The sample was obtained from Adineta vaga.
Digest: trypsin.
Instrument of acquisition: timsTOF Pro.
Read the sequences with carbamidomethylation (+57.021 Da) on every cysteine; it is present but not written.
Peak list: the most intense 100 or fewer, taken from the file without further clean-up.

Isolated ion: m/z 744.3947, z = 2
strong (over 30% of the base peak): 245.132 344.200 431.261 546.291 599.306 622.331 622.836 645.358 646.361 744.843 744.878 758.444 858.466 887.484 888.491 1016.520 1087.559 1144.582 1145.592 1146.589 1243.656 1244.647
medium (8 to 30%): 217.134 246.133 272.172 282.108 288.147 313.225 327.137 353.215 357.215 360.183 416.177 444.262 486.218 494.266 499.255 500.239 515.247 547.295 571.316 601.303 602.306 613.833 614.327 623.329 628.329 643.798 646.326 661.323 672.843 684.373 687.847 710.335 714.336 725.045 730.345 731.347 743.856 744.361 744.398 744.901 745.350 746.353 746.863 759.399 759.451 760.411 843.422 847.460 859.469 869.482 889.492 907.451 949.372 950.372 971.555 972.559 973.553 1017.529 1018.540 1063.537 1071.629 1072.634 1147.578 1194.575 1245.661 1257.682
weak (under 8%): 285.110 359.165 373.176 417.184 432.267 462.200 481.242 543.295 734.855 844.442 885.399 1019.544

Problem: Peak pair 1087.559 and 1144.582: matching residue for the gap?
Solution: The difference is 57.023, which corresponds to glycine (G), residue mass 57.021.

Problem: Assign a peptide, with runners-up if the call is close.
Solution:
  LMVGAEEIVDGNLK, probability 0.99

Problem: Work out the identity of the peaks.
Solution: 217.134 (a2); 245.132 (b2); 246.133 (b2 M+1); 344.200 (b3); 357.215 (y3-NH3); 431.261 (y4); 432.267 (y4 M+1); 546.291 (y5); 547.295 (y5 M+1); 601.303 (b6); 622.331 (y12 2+); 622.836 (y12 2+ M+1); 628.329 (y6-NH3); 645.358 (y6); 646.361 (y6 M+1); 687.847 (y13 2+); 730.345 (b7); 744.398 (p 2+); 744.901 (p 2+ M+1); 758.444 (y7); 759.451 (y7 M+1); 843.422 (b8); 869.482 (y8-H2O); 887.484 (y8); 888.491 (y8 M+1); 889.492 (y8 M+2); 1016.520 (y9); 1017.529 (y9 M+1); 1018.540 (y9 M+2); 1019.544 (y9 M+3); 1087.559 (y10); 1144.582 (y11); 1145.592 (y11 M+1); 1146.589 (y11 M+2); 1243.656 (y12)

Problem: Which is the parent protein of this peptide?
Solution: Uncharacterized protein (XAT740_LOCUS13639, A0A814HG20, Adineta ricciae), residues 135 to 148 (shared; other genes: 12).

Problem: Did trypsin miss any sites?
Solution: No missed cleavages.